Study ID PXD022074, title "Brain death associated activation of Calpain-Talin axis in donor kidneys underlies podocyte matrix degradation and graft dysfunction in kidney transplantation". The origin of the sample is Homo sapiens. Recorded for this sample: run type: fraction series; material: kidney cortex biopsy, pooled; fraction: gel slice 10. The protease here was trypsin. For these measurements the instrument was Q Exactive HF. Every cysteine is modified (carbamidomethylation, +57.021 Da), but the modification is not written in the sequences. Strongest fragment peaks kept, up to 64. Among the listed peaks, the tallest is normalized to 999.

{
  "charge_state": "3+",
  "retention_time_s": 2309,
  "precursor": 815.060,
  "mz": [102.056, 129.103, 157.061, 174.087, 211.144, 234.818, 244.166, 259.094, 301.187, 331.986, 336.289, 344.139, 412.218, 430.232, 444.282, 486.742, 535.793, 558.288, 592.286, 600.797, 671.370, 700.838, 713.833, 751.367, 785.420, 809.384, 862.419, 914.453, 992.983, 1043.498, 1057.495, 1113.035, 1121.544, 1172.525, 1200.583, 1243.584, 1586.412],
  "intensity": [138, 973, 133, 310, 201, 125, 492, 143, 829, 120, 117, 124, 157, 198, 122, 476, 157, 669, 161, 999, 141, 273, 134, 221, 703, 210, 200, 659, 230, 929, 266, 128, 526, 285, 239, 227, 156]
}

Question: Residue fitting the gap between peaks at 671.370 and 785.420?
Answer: The residue mass of asparagine (N) is 114.043, which matches the gap of 114.050.

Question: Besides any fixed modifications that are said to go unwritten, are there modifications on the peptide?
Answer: Modifications to report: none.

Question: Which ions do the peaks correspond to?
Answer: 244.166 y2 +PK, 301.187 y3 +G, 430.232 y4 +E, 558.288 y5 +Q, 671.370 y6 +I, 785.420 y7 +N, 914.453 y8 +E, 1043.498 y9 +E, 1172.525 y10 +E, 1243.584 y11 +A, 992.983 y17(2+), 1057.495 y18(2+) +E, 1121.544 y19(2+) +K, 486.742 b8(2+), 1200.583 b10 +LD, 600.797 b10(2+), 700.838 b12(2+) +AE, 129.103 y1-H2O, 412.218 y4-H2O, 1113.035 y19-NH3(2+), 592.286 b10-NH3(2+), 174.087 a2, 809.384 p-NH3(3+), 259.094 internal EE, 102.056 imm(E)

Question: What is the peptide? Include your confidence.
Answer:
* NSKEERIDLDAEEENIQEGPK (99%)